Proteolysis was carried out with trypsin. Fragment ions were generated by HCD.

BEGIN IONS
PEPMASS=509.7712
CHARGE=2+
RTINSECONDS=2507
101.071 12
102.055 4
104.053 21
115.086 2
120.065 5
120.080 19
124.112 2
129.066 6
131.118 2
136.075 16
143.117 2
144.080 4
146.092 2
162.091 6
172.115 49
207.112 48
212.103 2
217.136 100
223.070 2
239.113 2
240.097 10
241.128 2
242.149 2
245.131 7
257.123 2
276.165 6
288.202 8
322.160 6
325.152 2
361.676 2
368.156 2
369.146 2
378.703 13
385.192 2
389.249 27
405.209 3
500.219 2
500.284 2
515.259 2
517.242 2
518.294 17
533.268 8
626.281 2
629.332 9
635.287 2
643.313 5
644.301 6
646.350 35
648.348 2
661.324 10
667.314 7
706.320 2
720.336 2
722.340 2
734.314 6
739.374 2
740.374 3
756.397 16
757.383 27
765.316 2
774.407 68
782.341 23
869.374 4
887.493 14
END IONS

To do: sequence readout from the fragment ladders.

The neutral mass of the precursor (m/z 509.7712, 2+) is 1017.528 Da.

Starting from water plus a proton (19.018), the y series reads from the C-terminus:
y2 288.202: +269.184 = possibly L/I + R
y3 389.249: +101.047 = T
y4 518.294: +129.045 = E
y5 646.350: +128.056 = Q
y6 774.407: +128.057 = Q
y7 887.493: +113.086 = L/I
Going from the last y ion to the whole peptide (MH+): 131.04 = M

Putting the steps together: MLQQET<gap 269.184>. This is not a full sequence. Each L may be isoleucine.

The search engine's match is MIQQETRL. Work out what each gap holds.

The gap of 269.184 is RL, calculated 269.185.
Whole peptide: calculated 1017.528 Da, measured 1017.528.

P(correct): 99%
Assignments: 101.071 = imm(Q), 102.055 = imm(E), 104.053 = imm(M), 217.136 = a2, 242.149 = IQ internal, 245.131 = b2, 257.123 = QQ internal, 288.202 = y2, 378.703 = y6-H2O^2, 389.249 = y3, 500.284 = y4-H2O, 515.259 = QETR internal, 518.294 = y4, 646.350 = y5, 756.397 = y6-H2O, 757.383 = y6-NH3, 774.407 = y6, 887.493 = y7